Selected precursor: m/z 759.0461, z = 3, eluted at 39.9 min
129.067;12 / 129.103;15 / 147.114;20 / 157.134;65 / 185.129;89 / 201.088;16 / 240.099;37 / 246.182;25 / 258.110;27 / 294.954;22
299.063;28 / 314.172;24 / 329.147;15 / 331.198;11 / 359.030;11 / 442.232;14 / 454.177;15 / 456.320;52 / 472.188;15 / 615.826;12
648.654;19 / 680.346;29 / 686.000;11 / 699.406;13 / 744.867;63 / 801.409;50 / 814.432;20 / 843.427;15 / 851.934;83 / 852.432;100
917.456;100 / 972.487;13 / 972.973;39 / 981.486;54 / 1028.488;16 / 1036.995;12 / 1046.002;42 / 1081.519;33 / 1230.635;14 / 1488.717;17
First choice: LAEQMTIEENSSKDNEPIVK - 0.99
Modified residues: none; Chemical formula: C95H159N25O37S; Share of listed intensity explained: 87%; Protein: Cyclin-dependent kinase 17 (CDK17, Q00537); Protein positions: 25-44; Observed mass: 2274.116 Da; Order taken from the database: N10-K13, N15-E16, P17-I18
Peak annotations:
ion	m/z
y1+	147.114
y2+	246.182
y4+	456.320
y6+	699.406
y7+	814.432
y11+	1230.635
y11++	615.826
y12++	680.346
y13+	1488.717
y13++	744.867
y14++	801.409
y15++	851.934
y16++	917.456
y17++	981.486
y18++	1046.002
y19++	1081.519
b2+	185.129
b3+	314.172
b4+	442.232
y1-H2O+	129.103
y15-NH3++	843.427
y17-H2O++	972.487
y17-NH3++	972.973
y18-H2O++	1036.995
a2+	157.134
AE internal	201.088
EQ-H2O internal	240.099
EQ internal	258.110
AEQ internal	329.147
y15++ M+1	852.432

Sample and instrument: Species sampled: Homo sapiens. These are HCD spectra.